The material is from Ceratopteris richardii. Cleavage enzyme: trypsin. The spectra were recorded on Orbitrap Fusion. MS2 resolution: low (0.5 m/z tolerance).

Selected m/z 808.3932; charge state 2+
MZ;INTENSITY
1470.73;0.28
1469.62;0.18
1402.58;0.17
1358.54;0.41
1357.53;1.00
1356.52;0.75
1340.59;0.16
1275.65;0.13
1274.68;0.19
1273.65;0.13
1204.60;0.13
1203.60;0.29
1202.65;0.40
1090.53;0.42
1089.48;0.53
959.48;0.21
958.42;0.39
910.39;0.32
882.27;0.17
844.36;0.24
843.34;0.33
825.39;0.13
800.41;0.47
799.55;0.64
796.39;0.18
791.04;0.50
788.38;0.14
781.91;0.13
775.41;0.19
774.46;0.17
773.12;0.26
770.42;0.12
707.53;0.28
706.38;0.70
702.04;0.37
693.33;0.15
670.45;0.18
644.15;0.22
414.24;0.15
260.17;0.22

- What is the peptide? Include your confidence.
  NVEALMDHPSFDIK
Estimated confidence: 0.99

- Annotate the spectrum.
  m/z 1356.52: b12
m/z 706.38: y6
m/z 799.55: p-H2O^2+
m/z 1089.48: y9
m/z 1090.53: y9 M+1
m/z 1202.65: y10
m/z 958.42: y8
m/z 702.04: y12^2+
m/z 843.34: y7
m/z 910.39: b8
m/z 1203.60: y10 M+1
m/z 707.53: y6 M+1
m/z 260.17: y2
m/z 959.48: y8 M+1
m/z 1469.62: b13
m/z 1402.58: y12
m/z 414.24: b4
m/z 825.39: y7-H2O
m/z 1273.65: y11

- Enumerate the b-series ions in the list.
  b4, b8, b12 and b13.

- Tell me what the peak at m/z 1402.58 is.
  m/z 1402.58 is labelled y12, which refers to the last 12 residues (EALMDHPSFDIK), charge 1+.

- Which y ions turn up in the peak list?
  y2, y6, y7, y8, y9, y10, y11 and y12.

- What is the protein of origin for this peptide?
  Puromycin-sensitive aminopeptidase (KP509_03G019600, A0A8T2UXW5), residues 896 to 909; number of other genes with the same peptide: 1.